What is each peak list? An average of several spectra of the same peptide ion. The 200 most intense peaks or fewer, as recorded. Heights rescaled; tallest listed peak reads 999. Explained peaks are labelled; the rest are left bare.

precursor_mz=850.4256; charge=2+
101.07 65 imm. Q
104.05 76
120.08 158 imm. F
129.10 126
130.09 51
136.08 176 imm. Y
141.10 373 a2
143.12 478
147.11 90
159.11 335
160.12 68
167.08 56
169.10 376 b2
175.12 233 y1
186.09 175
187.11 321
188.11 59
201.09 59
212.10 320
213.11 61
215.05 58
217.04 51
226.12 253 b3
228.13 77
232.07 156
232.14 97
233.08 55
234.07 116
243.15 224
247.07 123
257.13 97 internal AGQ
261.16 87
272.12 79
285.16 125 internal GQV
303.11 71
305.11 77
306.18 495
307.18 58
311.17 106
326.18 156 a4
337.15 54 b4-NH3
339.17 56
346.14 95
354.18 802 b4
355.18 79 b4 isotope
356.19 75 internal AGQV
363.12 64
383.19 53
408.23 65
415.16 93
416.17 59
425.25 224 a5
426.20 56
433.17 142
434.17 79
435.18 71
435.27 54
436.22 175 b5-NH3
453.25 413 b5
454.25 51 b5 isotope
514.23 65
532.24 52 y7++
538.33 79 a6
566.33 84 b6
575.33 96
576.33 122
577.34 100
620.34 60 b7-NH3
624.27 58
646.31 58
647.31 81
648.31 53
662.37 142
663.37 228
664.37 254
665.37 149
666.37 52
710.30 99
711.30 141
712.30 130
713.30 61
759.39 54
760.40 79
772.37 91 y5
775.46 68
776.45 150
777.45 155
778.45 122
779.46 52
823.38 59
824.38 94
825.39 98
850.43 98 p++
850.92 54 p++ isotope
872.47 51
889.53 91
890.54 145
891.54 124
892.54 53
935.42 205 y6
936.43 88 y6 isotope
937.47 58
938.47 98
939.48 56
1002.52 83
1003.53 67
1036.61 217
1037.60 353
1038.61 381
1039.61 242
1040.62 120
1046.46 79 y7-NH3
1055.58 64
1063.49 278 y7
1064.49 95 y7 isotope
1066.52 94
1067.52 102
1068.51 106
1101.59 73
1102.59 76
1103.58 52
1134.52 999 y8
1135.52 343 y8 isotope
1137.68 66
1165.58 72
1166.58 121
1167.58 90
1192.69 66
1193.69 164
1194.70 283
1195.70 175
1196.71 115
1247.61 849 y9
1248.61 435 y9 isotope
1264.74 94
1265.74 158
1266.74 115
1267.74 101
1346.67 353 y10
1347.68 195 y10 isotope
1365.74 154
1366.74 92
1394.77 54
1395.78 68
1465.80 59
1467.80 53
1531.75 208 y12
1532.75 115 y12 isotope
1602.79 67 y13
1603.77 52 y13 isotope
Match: PAGQVIAQYYEF[+44.9851]LR
Probability: 99%
Theoretical neutral mass: 1698.8366 Da
Explained intensity: 41%

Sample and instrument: Source organism: Escherichia coli. Precursor fragmentation: HCD.